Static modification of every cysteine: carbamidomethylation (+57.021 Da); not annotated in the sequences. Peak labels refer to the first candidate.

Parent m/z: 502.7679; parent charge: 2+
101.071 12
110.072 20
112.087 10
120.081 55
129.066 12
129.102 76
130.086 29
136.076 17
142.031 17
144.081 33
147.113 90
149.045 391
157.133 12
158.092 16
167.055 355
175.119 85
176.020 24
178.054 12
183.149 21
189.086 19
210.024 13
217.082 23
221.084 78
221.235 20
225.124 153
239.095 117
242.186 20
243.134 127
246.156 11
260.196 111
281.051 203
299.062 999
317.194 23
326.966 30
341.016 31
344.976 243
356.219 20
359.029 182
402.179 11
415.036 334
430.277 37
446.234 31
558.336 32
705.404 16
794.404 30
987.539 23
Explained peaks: [(175.119, "y1 +R"), (246.156, "y2 +A"), (317.194, "y3 +A"), (430.277, "y4 +L"), (558.336, "y5 +Q"), (705.404, "y6 +F"), (129.066, "b2 +AG"), (101.071, "a2"), (158.092, "a3"), (112.087, "imm. R-NH3"), (120.081, "imm. F")]
Likeliest peptide: AGGNFQLAAR
Chance of being right: 0.90
PTMs: none
Molecular formula: C43H69N15O13
Monoisotopic mass: 1003.5199 Da
Mass error: +1.3 ppm
Explained intensity: 7%
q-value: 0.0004

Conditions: Proteins were digested with trypsin. The instrument was Orbitrap Fusion. Note that fragments of known charge are reported as if singly charged.